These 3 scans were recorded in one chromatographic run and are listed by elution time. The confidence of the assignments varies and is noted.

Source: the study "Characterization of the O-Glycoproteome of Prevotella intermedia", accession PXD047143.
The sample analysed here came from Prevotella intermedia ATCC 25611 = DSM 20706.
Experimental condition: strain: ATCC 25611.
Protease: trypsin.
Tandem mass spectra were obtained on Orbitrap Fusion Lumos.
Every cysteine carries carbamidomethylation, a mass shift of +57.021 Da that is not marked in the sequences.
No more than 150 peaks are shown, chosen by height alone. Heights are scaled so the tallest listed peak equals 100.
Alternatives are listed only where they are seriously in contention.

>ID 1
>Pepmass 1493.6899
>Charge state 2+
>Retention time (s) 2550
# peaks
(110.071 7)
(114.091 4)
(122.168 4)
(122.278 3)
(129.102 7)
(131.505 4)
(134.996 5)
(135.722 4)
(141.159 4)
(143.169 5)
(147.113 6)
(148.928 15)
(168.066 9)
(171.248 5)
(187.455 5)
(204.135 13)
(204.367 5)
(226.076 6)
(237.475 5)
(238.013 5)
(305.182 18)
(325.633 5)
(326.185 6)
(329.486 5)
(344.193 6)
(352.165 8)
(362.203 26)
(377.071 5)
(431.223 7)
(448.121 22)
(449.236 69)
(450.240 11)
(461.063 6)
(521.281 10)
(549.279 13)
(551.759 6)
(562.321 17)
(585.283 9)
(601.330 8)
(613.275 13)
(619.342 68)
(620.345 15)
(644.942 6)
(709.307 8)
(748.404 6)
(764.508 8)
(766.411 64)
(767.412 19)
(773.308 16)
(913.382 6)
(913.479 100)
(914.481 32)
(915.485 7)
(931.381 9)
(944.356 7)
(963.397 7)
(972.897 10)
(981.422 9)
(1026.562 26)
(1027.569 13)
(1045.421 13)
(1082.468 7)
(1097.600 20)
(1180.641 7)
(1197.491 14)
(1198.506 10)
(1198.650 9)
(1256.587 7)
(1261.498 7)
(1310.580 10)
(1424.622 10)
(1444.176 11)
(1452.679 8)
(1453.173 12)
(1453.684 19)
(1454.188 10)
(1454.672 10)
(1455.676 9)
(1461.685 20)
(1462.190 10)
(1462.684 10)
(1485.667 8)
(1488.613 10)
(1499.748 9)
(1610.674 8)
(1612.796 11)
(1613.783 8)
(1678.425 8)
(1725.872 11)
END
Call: GIASM[Oxidation]HCSANTDLNGENTAIFFGLSGTGK (confident)
Calculated monoisotopic mass: 2985.3597 Da
Matched intensity: 71%
Source protein: Phosphoenolpyruvate carboxykinase (ATP) (pckA, A0A2D3L7E1)
Measured neutral mass: 2985.365 Da
Annotation:
y1 147.11
y2 204.14
y3 305.18
y4 362.20
y5 449.24
y6 562.32
y7 619.34
y8 766.41
y9 913.48
y10 1026.56
y11 1097.60
y12 1198.65
y16 1612.80
y17 1725.87
b6 613.28
b7 773.31
b9 931.38
b10 1045.42
b12 1261.50
b14 1488.61
y1-H2O 129.10
y4-H2O 344.19
y5-H2O 431.22
y7-H2O 601.33
y8-H2O 748.40
y12-H2O 1180.64
b6-CH4SO 549.28
b7-CH4SO 709.31
b10-CH4SO 981.42
b11-CH4SO 1082.47
b12-CH4SO 1197.49
b13-CH4SO 1310.58
b14-CH4SO 1424.62
a6 585.28
parent-CH4SO^2 1461.69
int FFG 352.17
imm. H 110.07
y5 M+1 450.24
y7 M+1 620.35
y8 M+1 767.41
y9 M+1 914.48
y9 M+2 915.49
y10 M+1 1027.57
parent-CH4SO^2 M+1 1462.19
parent-CH4SO^2 M+2 1462.68

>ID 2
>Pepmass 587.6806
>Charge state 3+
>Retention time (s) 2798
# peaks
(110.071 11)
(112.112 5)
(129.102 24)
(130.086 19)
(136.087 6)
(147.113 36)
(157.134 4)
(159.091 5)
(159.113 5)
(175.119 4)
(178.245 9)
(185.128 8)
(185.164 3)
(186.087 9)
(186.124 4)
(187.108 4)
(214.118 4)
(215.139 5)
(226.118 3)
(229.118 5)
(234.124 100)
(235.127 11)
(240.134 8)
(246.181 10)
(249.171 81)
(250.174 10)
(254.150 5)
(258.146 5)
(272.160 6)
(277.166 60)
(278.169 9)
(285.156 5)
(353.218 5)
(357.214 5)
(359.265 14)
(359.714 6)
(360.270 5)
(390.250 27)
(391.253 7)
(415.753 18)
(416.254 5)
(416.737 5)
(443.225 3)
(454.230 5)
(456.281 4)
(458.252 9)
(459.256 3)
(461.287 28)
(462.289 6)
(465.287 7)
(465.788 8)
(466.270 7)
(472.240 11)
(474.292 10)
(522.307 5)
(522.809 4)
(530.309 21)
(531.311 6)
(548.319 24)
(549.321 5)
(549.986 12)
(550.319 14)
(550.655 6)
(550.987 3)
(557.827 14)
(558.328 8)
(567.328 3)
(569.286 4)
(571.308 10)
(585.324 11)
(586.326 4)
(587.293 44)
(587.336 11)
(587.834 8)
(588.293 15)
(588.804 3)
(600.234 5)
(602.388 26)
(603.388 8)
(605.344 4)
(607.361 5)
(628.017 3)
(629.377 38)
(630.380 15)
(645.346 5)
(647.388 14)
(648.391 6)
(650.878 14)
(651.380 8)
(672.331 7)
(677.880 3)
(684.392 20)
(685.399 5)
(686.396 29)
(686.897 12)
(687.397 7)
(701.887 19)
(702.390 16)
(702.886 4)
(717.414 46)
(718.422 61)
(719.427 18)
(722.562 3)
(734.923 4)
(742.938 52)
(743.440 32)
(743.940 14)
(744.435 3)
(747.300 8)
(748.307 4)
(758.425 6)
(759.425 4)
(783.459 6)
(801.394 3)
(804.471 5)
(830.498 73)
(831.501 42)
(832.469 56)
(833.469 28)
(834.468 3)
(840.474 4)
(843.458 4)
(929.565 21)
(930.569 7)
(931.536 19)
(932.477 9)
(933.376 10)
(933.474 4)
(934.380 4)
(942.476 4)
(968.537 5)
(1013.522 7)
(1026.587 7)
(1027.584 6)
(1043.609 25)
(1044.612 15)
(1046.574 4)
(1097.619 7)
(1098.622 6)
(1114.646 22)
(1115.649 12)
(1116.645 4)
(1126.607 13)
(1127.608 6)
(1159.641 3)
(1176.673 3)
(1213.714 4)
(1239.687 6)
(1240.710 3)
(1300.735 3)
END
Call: KYNKIANIISLQIDK (probable)
Calculated monoisotopic mass: 1760.0196 Da
Matched intensity: 27%
Source protein: Restriction endonuclease subunit S (CUB97_11435, A0A2M8M433)
Measured neutral mass: 1760.020 Da
Annotation:
y1 147.11
y8 929.57
y8^2 465.29
y9 1043.61
y9^2 522.31
y10 1114.65
y10^2 557.83
b5 647.39
b6 718.42
b6^2 359.71
b7 832.47
b7^2 416.74
y1-H2O 129.10
y1-NH3 130.09
y3-H2O 357.21
y8-H2O^2 456.28
y9-NH3 1026.59
y10-NH3 1097.62
b5-H2O 629.38
a7 804.47
y8^2 M+1 465.79
y9^2 M+1 522.81
y10^2 M+1 558.33
b5-H2O M+1 630.38
b5 M+1 648.39
b6 M+1 719.43
b7 M+1 833.47
b7 M+2 834.47
y8 M+1 930.57
y9-NH3 M+1 1027.58
y9 M+1 1044.61
y10-NH3 M+1 1098.62
y10 M+1 1115.65
y10 M+2 1116.65

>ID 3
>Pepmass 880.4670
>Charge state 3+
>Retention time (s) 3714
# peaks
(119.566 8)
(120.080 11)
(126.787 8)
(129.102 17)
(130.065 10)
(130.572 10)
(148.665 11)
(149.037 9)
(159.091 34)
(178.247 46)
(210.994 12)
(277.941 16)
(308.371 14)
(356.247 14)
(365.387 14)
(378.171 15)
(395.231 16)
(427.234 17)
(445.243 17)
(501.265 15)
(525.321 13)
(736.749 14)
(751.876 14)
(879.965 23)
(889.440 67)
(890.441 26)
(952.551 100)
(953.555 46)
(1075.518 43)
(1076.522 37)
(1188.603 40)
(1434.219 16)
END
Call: IDREFIDWLGQSNIPFSIIFTK (possible)
Measured neutral mass: 2638.379 Da
Annotation:
y3 395.23
y8 952.55
b7 889.44
b8 1075.52
b9 1188.60
y1-H2O 129.10
int IPFS 445.24
imm. F 120.08
imm. W 159.09
b7 M+1 890.44
y8 M+1 953.56
b8 M+1 1076.52